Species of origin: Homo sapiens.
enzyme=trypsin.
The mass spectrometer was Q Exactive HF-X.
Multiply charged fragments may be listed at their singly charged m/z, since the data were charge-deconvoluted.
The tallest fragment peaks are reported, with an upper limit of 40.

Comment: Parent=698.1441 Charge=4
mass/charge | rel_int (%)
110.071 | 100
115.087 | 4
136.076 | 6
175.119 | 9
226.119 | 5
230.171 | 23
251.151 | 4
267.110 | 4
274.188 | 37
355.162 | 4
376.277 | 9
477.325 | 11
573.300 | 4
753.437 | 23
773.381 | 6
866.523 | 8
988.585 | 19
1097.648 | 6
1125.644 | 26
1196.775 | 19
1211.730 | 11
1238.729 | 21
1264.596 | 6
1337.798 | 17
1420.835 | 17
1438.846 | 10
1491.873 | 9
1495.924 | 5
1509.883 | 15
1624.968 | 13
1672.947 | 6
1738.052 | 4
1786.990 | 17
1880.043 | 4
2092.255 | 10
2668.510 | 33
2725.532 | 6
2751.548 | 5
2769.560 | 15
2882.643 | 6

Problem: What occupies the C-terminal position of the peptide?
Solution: Lysine, written K.

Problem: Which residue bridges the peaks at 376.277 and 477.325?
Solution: Peak-to-peak difference 101.048; matches threonine (T), residue mass 101.048.

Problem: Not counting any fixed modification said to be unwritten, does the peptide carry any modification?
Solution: Yes, it is modified: a TMT 6/10/11-plex tag on the N-terminus, a TMT 6/10/11-plex tag on K4 and a TMT 6/10/11-plex tag on K18.

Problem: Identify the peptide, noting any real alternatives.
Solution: [TMT6plex]-TANK[TMT6plex]DHLVTAYNHLFETK[TMT6plex] (prob. 99%)

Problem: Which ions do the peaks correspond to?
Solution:
110.071 imm. H
136.076 imm. Y
230.171 tag ion
251.151 internal-HL
376.277 y1+
477.325 y2+
753.437 y4+
866.523 y5+
988.585 b5+
1097.648 a6+
1125.644 b6+
1238.729 b7+
1337.798 b8+
1420.835 b9-H2O+
1438.846 b9+
1491.873 b10-H2O+
1509.883 b10+
1672.947 b11+
1786.990 b12+

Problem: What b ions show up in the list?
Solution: b5, b6, b7, b8, b9, b10, b11 and b12.

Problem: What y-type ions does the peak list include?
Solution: y1, y2, y4 and y5.

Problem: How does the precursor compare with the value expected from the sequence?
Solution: With a calculated m/z of 698.1443, the error comes to -0.3 ppm.